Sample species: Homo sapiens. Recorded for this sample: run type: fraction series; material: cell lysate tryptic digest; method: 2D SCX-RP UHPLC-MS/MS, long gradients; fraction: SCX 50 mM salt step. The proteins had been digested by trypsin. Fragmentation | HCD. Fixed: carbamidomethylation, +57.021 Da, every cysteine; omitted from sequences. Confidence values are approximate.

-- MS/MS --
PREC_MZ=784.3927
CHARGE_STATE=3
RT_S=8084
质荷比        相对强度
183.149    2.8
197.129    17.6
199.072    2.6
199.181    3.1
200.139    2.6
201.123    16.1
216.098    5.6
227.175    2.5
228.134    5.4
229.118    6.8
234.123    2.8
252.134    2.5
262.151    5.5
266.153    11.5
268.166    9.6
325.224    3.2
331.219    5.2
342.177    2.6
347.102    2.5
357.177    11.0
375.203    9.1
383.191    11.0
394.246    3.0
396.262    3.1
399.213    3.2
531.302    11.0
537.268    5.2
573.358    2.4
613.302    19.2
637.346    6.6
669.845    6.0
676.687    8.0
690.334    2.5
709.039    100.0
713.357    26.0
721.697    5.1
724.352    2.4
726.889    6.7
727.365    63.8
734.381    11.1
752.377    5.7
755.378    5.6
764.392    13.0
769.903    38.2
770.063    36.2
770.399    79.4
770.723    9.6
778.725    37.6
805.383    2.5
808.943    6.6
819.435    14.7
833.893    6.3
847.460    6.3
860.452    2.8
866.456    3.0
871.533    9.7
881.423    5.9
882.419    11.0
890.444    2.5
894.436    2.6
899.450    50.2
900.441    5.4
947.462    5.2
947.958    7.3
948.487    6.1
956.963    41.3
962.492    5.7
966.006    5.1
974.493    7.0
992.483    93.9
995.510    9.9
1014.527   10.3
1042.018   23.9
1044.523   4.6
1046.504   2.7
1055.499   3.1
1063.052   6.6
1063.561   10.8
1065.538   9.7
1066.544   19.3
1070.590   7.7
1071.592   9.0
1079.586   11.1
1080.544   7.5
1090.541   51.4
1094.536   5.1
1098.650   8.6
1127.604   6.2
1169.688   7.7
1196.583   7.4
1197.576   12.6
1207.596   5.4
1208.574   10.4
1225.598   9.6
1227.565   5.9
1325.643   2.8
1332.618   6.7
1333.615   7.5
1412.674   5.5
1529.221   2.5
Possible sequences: {"(+43.01)-KPVADCVISIPSFFTDAERR": "85%"}
Formula: C103H163N29O32S
Mass error: -7.5 ppm
Backbone bonds with an ion: 13 of 19
Protein: Heat shock 70 kDa protein 4L (HSPA4L, O95757)
Residues: 135-154
Measured neutral mass: 2350.156 Da
Annotation: b2-NH3 252.134, y4 2+ 266.153, int PVA 268.166, y2 331.219, int ADC 347.102, int PVAD 383.191, y4 531.302, b5-NH3 537.268, y10 2+ 613.302, y11 2+ 669.845, y12 2+ 713.357, y19 3+ 727.365, y13 2+ 769.903, p-NH3 3+ 778.725, y14 2+ 819.435, y15-H2O 2+ 890.444, y7 894.436, y15 2+ 899.450, y16-H2O 2+ 947.958, y16 2+ 956.963, y17 2+ 992.483, y18 2+ 1042.018, y19 2+ 1090.541, y10-H2O 1207.596, y10-NH3 1208.574, y10 1225.598